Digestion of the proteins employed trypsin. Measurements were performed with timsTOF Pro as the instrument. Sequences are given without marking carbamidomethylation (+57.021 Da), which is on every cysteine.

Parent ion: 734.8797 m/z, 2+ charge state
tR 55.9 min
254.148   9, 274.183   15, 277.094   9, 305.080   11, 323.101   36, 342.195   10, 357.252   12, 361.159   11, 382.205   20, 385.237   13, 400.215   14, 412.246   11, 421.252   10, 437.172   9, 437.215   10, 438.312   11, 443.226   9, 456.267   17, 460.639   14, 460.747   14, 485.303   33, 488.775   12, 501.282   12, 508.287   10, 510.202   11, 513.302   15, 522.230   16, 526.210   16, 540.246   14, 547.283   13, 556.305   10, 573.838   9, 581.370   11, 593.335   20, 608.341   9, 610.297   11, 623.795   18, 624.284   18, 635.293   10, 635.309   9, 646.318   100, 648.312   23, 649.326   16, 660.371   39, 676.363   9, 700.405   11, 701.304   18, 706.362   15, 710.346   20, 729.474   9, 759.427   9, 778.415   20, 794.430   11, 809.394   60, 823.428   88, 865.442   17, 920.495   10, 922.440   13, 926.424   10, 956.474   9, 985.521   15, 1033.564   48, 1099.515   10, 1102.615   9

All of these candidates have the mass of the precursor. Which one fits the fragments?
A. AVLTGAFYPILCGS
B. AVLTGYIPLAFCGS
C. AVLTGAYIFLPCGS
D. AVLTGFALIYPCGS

The answer is A.

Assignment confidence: 99%
Peak assignments:
323.101  y3
646.318  y6
809.394  y7
956.474  y8
385.237  b4
513.302  b6
660.371  b7
823.428  b8
920.495  b9
1033.564  b10
357.252  a4